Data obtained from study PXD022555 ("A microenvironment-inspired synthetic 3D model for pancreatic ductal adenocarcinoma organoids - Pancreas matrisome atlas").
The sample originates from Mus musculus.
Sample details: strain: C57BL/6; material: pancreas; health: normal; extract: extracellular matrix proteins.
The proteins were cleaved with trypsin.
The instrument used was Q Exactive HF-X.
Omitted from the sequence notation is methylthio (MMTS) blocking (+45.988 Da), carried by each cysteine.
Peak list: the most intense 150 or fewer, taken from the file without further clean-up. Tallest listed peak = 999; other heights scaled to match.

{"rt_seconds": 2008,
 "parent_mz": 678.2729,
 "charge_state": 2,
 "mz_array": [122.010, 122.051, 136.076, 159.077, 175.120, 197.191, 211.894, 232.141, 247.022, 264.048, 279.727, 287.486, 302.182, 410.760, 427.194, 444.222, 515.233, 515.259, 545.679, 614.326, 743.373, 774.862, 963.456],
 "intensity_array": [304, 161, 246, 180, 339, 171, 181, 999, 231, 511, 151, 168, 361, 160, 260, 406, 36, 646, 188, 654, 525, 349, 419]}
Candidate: CNEGYEVAPDGR (confidence 0.99)
Modified residues: only the fixed ones; Calculated mass: 1354.5282 Da; Precursor error: +2.3 ppm; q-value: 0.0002; Protein match: Fibrillin-1 (Fbn1, Q61554); Protein positions: 1960-1971; Protein's organism: Mus musculus; Precursor neutral mass: 1354.531 Da; Residues the ladder does not order: C1-N2, G4-Y5, P9-D10
Peaks accounted for:
175.12	y1
232.14	y2
444.22	y4
515.26	y5
614.33	y6
743.37	y7
963.46	y9
264.05	b2
427.19	y4-17
247.02	b2-17
122.01	a1
136.08	Y immonium